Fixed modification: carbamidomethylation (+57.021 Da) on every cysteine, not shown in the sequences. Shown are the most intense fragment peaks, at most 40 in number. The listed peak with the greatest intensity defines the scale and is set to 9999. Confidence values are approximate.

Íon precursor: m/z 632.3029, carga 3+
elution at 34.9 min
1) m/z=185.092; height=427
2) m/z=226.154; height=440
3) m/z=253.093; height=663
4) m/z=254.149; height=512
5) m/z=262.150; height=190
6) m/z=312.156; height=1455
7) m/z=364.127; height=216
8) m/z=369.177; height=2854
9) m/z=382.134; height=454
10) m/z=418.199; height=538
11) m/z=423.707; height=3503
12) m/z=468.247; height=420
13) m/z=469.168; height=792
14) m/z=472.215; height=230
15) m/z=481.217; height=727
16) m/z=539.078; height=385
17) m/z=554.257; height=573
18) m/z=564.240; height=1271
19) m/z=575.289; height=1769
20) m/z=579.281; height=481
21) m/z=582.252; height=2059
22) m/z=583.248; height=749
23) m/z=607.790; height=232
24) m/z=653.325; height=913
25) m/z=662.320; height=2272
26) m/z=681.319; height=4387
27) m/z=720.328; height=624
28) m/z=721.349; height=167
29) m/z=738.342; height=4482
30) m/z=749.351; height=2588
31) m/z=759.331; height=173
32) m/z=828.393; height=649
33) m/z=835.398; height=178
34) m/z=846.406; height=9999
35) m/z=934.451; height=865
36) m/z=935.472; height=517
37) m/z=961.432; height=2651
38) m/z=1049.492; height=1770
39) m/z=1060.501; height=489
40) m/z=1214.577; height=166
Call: HDESLVGPVDPSSGQQSR
P(correct): 99%
Elemental formula: C77H123N25O31 | Precursor error: +2.7 ppm | Protein: Receptor-type tyrosine-protein phosphatase eta (PTPRJ, Q12913) | Taxon: Homo sapiens | Observed mass: 1893.887 Da | Order not shown by the fragments: H1-D2, G14-Q16, S17-R18
Ion assignments: y8 (846.406) | b7 (738.342) | b6 (681.319) | y8^2+ (423.707) | int GPVD (369.177) | y9 (961.432) | y7 (749.351) | y6 (662.320) | b5 (582.252) | b10 (1049.492) | y5 (575.289) | int PVD (312.156) | b5-18 (564.240) | a6 (653.325) | b4 (469.168) | y9^2+ (481.217) | b2 (253.093) | y8-18 (828.393) | b7-18 (720.328) | a5 (554.257) | b8^2+ (418.199) | int VGP (254.149) | y10 (1060.501) | y11^2+ (579.281) | b3 (382.134) | int PS (185.092) | y12^2+ (607.790) | y9-18^2+ (472.215) | b3-18 (364.127) | y2 (262.150) | b8 (835.398) | y12 (1214.577)

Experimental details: The sample was sourced from Homo sapiens. Sample conditions: material: exosomes (extracellular vesicles) from AML blasts; clinical group: acute myeloid leukemia; method: LC-MS/MS, Q Exactive. Peptides were fragmented with HCD.